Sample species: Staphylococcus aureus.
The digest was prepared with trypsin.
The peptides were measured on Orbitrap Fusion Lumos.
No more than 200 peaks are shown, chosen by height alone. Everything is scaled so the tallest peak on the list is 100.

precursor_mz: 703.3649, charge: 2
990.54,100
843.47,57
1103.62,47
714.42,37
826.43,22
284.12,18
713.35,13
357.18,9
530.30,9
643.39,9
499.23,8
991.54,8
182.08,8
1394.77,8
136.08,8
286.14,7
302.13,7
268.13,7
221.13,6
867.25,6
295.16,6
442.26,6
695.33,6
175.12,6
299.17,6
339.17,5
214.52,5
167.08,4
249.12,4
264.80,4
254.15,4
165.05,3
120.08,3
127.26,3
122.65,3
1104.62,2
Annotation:
182.08: y1 +Y
295.16: y2 +L
357.18: b4
713.35: b7 +IQD
826.43: b8 +L
339.17: b4-H2O
695.33: b7-H2O
136.08: imm Y
Shortlist: {"EAVGIQDLPSTLY": "fairly high, 90%"}
Modifications: none; Elemental formula: C63H100N14O22; Intensity explained: 16%; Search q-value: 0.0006; Observed mass: 1404.715 Da; Peptide ends: one end was not made by the enzyme; Order taken from the database: E1-G4, I5-D7, P9-T11